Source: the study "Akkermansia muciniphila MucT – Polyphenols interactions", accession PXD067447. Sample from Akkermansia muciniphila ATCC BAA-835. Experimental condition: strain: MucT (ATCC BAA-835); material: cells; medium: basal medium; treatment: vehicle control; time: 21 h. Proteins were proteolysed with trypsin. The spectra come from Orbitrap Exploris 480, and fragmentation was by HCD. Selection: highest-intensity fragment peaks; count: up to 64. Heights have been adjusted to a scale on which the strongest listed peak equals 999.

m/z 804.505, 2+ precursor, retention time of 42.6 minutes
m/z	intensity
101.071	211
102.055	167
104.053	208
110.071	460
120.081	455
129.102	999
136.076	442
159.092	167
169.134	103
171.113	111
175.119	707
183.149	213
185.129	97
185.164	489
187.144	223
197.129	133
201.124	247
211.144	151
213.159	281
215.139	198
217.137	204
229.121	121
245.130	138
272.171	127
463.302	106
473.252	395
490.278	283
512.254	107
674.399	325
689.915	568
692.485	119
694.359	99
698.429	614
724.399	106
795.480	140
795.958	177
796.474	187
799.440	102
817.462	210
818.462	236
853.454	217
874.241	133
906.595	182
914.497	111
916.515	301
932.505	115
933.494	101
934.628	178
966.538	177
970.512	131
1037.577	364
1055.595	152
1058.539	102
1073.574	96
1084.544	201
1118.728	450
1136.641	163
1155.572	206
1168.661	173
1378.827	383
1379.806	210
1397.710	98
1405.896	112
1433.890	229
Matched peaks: 102.06 [Imm-E]; 120.08 [Imm-F]; 175.12 [y1+]; 185.16 [a2+]; 213.16 [b2+]; 473.25 [y4-NH3+]; 490.28 [y4+]; 674.40 [y6+]; 689.92 [y12-NH3++]; 692.49 [b6+]; 698.43 [y12++]; 916.52 [y8+]; 1055.60 [y9-NH3+]; 1118.73 [b10+]; 1378.83 [y12-NH3+]; 1405.90 [a13+]; 1433.89 [b13+]
Potential peptides: {"VIPILRLEAIPFAR": 0.90}
Chemical formula: C77H130N20O17 | Bonds covered: 5 of 13 | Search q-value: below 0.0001 | Source protein: Transcriptional regulator, TraR/DksA family (Amuc_0096, B2ULP7) | Species: Akkermansia muciniphila | Observed mass: 1606.995 Da